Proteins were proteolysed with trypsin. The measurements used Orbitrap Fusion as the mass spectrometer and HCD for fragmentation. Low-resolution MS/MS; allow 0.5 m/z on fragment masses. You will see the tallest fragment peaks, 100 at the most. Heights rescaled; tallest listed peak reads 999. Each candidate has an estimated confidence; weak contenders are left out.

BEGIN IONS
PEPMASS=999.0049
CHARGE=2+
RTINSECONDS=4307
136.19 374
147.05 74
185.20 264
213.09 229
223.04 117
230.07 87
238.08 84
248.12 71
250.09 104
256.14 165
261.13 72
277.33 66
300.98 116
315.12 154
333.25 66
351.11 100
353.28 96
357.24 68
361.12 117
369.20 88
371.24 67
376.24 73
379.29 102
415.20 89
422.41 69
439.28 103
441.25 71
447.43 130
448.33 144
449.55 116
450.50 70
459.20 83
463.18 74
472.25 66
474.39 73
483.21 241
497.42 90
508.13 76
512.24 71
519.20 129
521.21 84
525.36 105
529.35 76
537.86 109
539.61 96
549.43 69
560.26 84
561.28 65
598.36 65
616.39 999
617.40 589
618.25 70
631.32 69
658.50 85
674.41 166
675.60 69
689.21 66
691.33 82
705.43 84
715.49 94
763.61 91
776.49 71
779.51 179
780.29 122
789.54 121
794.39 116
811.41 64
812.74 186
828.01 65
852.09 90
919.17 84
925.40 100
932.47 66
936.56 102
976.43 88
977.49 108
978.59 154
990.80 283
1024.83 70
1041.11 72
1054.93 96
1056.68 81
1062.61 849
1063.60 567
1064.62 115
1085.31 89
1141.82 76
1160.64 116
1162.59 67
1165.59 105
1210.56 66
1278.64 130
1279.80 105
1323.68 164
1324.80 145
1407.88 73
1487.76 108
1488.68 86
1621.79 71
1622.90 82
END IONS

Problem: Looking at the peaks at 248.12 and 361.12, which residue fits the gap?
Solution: The gap comes to 113.00. The residue that fits is leucine or isoleucine (L/I), residue mass 113.08.

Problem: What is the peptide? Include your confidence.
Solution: VLYSQGATDPWYPASITK
Confidence in the match: near certain
Could also be: none

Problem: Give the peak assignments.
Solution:
136.19 → Imm-Y
147.05 → y1
185.20 → a2
213.09 → b2
230.07 → y2-H2O
248.12 → y2
361.12 → y3
376.24 → b3
448.33 → y4
463.18 → b4
519.20 → y5
598.36 → y6-H2O
616.39 → y6
631.32 → b6-NH3
691.33 → a7
779.51 → y7
811.41 → y15 2+
1062.61 → y9
1063.60 → y9 13C
1160.64 → y10-NH3
1278.64 → y11
1279.80 → y11 13C
1621.79 → y15
1622.90 → y15 13C

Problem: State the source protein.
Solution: D-alanyl-D-alanine carboxypeptidase (KEC54_06915, A0AAX3WMM3), residues 40 to 57 (other genes whose proteins hold it: 1).